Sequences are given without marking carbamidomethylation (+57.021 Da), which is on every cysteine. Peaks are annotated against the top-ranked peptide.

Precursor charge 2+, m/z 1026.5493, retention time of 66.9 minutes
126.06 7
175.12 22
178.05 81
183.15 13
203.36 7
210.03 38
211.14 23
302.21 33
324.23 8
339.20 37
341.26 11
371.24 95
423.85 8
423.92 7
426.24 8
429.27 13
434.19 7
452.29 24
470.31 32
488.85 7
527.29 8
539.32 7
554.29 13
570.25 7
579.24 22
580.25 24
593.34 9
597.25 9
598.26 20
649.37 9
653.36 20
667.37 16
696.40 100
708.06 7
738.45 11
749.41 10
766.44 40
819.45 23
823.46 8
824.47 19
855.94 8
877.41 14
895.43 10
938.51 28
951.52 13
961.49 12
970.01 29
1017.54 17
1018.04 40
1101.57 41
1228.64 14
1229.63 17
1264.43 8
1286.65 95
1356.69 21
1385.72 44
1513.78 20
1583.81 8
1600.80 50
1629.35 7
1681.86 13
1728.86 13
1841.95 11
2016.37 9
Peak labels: y1 175.12, a2 183.15, b2 211.14, b3 324.23, internal PLQ 339.20, y3 371.24, internal PLQS 426.24, b4 452.29, y4 470.31, b5 539.32, internal PLQSQ 554.29, b6-H2O 649.37, internal PLQSQV 653.36, b6 667.37, y6 696.40, a7 738.45, b7-NH3 749.41, b7 766.44, b8 823.46, y7 824.47, y15-H2O²⁺ 855.94, y8 938.51, b9 951.52, y17-NH3²⁺ 961.49, y17²⁺ 970.01, precursor-H2O²⁺ 1017.54, precursor-NH3²⁺ 1018.04, y9 1101.57, b11 1228.64, y10 1229.63, y11 1286.65, b12 1356.69, y12 1385.72, y13 1513.78, y14 1600.80, b15 1681.86, y15 1728.86, y16 1841.95
Best match: LPLQSQVGQYNQPEVPVR (firm)
Modified residues: none
Elemental formula: C91H146N26O28
Monoisotopic mass: 2051.0800 Da
Mass error: +2.0 ppm
Share of listed intensity explained: 71%
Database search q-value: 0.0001
Neutral mass: 2051.084 Da
Stretches of unproven order: P13-E14, P16-V17

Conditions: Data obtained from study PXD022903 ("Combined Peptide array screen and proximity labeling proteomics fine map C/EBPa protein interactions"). organism=Homo sapiens. The study maps protein interactions of the transcription factor C/EBPα in myeloid cells, combining peptide array pulldowns (PRISMA) with BioID proximity labeling. In BioID, NB4 cells expressing doxycycline-inducible C/EBPα fused to the BirA* biotin ligase (isoforms p42, p30, and an arginine-to-leucine mutant of p30) are compared with cells expressing the ligase only or with non-induced cells. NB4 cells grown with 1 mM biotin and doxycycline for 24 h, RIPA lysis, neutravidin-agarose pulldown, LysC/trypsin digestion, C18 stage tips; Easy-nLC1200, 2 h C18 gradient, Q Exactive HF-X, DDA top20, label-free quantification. Sample details: strain: NB4; material: cells; extract: neutravidin pulldown of biotinylated proteins; method: BioID, label-free DDA, Q Exactive HF-X. The sample was digested using trypsin. Spectra were acquired by HCD fragmentation.